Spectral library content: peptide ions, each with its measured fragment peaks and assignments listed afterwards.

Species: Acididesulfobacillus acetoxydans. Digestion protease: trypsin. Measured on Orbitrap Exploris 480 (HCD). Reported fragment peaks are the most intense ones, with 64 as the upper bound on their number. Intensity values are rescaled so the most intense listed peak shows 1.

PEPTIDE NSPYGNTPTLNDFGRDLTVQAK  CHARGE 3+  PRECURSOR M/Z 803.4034
110.07 (0.11)
120.08 (0.16) F immonium
129.07 (0.09)
129.10 (0.28) y_1-H2O+
136.08 (0.19) Y immonium
147.11 (0.16) y_1+
157.06 (0.12)
157.13 (0.11)
174.09 (0.33) a_2+
175.12 (0.10)
201.12 (0.17) y_2-NH3+
202.08 (0.23) b_2+
218.15 (0.19) y_2+
219.15 (0.15)
229.12 (0.11)
233.13 (0.55)
261.12 (0.26)
281.13 (0.10) b_3-H2O+
299.14 (0.19) b_3+
300.16 (0.18) TPT internal
318.15 (0.11) PYG internal
329.18 (0.09) y_3-NH3+
346.21 (0.14) y_3+
432.19 (0.10) PYGN internal
514.27 (0.14)
515.21 (0.13)
567.82 (0.10) y_10++
568.32 (0.11) y_10++ 13C
588.35 (0.10)
728.08 (0.16)
730.38 (0.15) y_13-NH3++
730.71 (0.25)
736.38 (0.63) y_20+++
736.71 (1.00) y_20+++ 13C
742.74 (0.14)
765.40 (0.10) y_21+++
776.67 (0.47)
777.33 (0.13)
789.43 (0.09) y_14++
798.11 (0.31)
816.44 (0.10)
829.43 (0.09) y_15-NH3++
837.95 (0.87) y_15++
888.48 (0.24) y_16++
888.97 (0.30)
907.48 (0.11)
913.51 (0.12) y_8-NH3+
933.48 (0.14)
945.50 (0.18) y_17++
964.04 (0.34)
965.49 (0.21) y_18-NH3++
974.01 (0.78) y_18++
996.62 (0.12)
999.56 (0.56)
1047.03 (0.13) y_19-NH3++
1055.54 (0.44) y_19++
1081.55 (0.18)
1091.63 (0.30)
1092.11 (0.24)
1095.56 (0.09) y_20-NH3++
1104.07 (0.35) y_20++
1104.57 (0.54) y_20++ 13C
1113.61 (0.10)
1134.62 (0.11) y_10+
Estimated probability: 99%

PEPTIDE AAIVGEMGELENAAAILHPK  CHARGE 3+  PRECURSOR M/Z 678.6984
102.06 (0.03) E immonium
104.05 (0.07) M immonium
105.29 (0.04)
110.07 (0.04) H immonium
129.10 (0.15) y_1-H2O+
136.08 (0.05)
143.08 (0.03) b_2+
157.13 (0.09)
159.08 (0.04)
175.12 (0.04)
183.11 (0.03)
185.13 (0.20)
185.17 (0.05)
211.15 (0.03)
212.10 (0.04)
217.14 (0.03)
228.14 (0.10)
244.17 (0.06) y_2+
254.15 (0.04)
256.17 (0.09) b_3+
268.17 (0.03)
298.21 (0.09)
299.17 (0.06)
318.11 (0.03)
367.24 (0.03)
384.27 (0.03) a_5+
412.26 (0.07) b_5+
474.27 (0.27)
496.26 (0.05)
514.27 (0.04)
526.31 (0.03)
531.29 (0.05)
549.31 (0.03)
563.28 (0.05)
567.29 (0.14)
570.34 (0.04)
614.84 (0.03)
634.32 (0.05)
655.36 (0.04)
680.38 (0.16)
747.40 (0.03) y_14++
749.48 (0.07) y_7+
761.43 (0.03)
793.46 (0.06)
820.51 (0.03) y_8+
840.43 (0.06) y_16++
850.48 (0.12)
889.96 (0.03) y_17++
890.47 (0.04) y_17++ 13C
897.48 (0.03)
911.51 (0.03)
934.56 (0.05) y_9+
935.55 (0.04)
947.54 (1.00)
1031.60 (0.03)
1043.57 (0.03)
1061.58 (0.24)
1063.59 (0.04) y_10+
1064.61 (0.03)
1066.11 (0.03)
1072.55 (0.04)
1174.66 (0.06)
1176.68 (0.05) y_11+
1256.68 (0.03)
Estimated probability: 99%